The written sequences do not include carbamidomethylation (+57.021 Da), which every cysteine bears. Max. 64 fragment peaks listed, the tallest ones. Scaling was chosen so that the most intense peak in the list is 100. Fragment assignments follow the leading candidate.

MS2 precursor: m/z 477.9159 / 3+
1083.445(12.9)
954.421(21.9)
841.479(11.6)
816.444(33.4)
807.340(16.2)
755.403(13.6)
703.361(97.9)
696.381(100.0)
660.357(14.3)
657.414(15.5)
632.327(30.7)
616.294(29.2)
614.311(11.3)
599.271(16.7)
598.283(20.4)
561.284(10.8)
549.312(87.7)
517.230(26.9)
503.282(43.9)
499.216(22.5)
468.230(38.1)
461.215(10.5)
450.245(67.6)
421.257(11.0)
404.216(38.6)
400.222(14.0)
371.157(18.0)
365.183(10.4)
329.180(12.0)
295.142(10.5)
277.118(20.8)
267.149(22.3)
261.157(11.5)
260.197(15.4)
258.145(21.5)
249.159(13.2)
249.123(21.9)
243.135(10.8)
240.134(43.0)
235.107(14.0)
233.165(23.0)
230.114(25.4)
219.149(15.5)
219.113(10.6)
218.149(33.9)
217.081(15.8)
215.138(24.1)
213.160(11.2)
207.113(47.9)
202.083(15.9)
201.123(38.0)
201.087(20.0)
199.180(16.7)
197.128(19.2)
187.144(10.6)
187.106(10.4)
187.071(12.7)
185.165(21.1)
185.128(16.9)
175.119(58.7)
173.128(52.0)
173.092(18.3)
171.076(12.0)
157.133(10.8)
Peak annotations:
218.149,y2 +AK
404.216,y4 +GE
503.282,y5 +V
632.327,y6 +E
703.361,y7 +A
816.444,y8 +L
217.081,b2 +TD
517.230,b5 +ATQ
616.294,b6 +V
201.123,y2-17
329.180,y3-18
614.311,y6-18
371.157,b4-18
499.216,b5-18
598.283,b6-18
599.271,b6-17
400.222,ATQV internal
Putative peptide: TDATQVLAEVGEAK [confident]
Modified residues: none; Chemical formula: C60H102N16O24; Precursor error: +0.4 ppm; From protein: Ribulose bisphosphate carboxylase small subunit, chloroplastic (LOC107771723, Q84QE5); Peptide ends: one end was not made by the enzyme; Order not fixed by the main ion series: T1-D2, A3-Q5, G11-E12, A13-K14

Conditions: Species: Nicotiana benthamiana. The sample: material: leaf; treatment: biotin labelling; time: 2 h; extract: streptavidin enrichment of biotinylated proteins. The enzyme used for digestion was trypsin. The fragmentation method was HCD, and the measurements were made on Q Exactive.